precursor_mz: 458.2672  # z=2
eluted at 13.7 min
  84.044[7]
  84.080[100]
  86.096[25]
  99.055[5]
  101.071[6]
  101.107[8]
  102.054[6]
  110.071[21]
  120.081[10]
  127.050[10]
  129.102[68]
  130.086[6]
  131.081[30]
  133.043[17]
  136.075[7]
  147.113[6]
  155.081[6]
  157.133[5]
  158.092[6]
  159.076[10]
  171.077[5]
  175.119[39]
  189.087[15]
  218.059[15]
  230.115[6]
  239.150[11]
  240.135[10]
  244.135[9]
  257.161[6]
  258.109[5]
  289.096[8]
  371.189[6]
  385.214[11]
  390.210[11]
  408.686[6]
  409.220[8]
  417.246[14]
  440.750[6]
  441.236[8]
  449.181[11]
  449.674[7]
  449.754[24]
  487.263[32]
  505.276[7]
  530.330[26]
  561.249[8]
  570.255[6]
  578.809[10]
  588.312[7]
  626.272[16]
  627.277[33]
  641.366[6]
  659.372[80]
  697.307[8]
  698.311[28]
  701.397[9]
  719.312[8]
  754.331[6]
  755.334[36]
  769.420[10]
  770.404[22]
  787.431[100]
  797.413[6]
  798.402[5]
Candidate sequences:
#1 KQEILER	0.99
Mods: none
Elemental formula: C39H70N12O13
Precursor mass error: +1.4 ppm
Backbone bonds with an ion: 5 of 6
Precursor neutral mass: 914.520 Da
Annotated peaks:
  84.044[7] = immonium E-H2O
  84.080[100] = immonium K-NH3
  86.096[25] = immonium L/I
  99.055[5] = unknown
  101.071[6] = immonium Q
  101.107[8] = a1
  102.054[6] = immonium E
  110.071[21] = unknown
  120.081[10] = unknown
  127.050[10] = unknown
  129.102[68] = unknown
  130.086[6] = unknown
  131.081[30] = unknown
  133.043[17] = unknown
  136.075[7] = unknown
  147.113[6] = unknown
  155.081[6] = unknown
  157.133[5] = unknown
  158.092[6] = y1-NH3
  159.076[10] = unknown
  171.077[5] = unknown
  175.119[39] = y1
  189.087[15] = unknown
  218.059[15] = unknown
  230.115[6] = unknown
  239.150[11] = b2-H2O
  240.135[10] = b2-NH3
  244.135[9] = unknown
  257.161[6] = b2
  258.109[5] = unknown
  289.096[8] = unknown
  371.189[6] = int(QEI)
  385.214[11] = y6-H2O^2
  390.210[11] = unknown
  408.686[6] = unknown
  409.220[8] = unknown
  417.246[14] = y3
  440.750[6] = unknown
  441.236[8] = unknown
  449.181[11] = unknown
  449.674[7] = unknown
  449.754[24] = prec-NH3^2
  487.263[32] = unknown
  505.276[7] = unknown
  530.330[26] = y4
  561.249[8] = unknown
  570.255[6] = unknown
  578.809[10] = unknown
  588.312[7] = unknown
  626.272[16] = unknown
  627.277[33] = unknown
  641.366[6] = y5-H2O
  659.372[80] = y5
  697.307[8] = unknown
  698.311[28] = unknown
  701.397[9] = unknown
  719.312[8] = unknown
  754.331[6] = unknown
  755.334[36] = unknown
  769.420[10] = y6-H2O
  770.404[22] = y6-NH3
  787.431[100] = y6
  797.413[6] = unknown
  798.402[5] = unknown
Probably mixed in: C(+57.02)GAGC(+57.02)SFR/2 at m/z 457.68, with b2 218.059, b3 289.096, y3 409.220, y5 626.272, y6 697.307, y7 754.331

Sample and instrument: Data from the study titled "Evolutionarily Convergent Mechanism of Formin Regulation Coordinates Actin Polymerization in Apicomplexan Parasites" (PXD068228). The sample originates from Toxoplasma gondii ME49. Conditions of this sample: strain: ME49; extract: in-gel tryptic digest. The proteins had been digested by trypsin. The instrument used was Orbitrap Eclipse.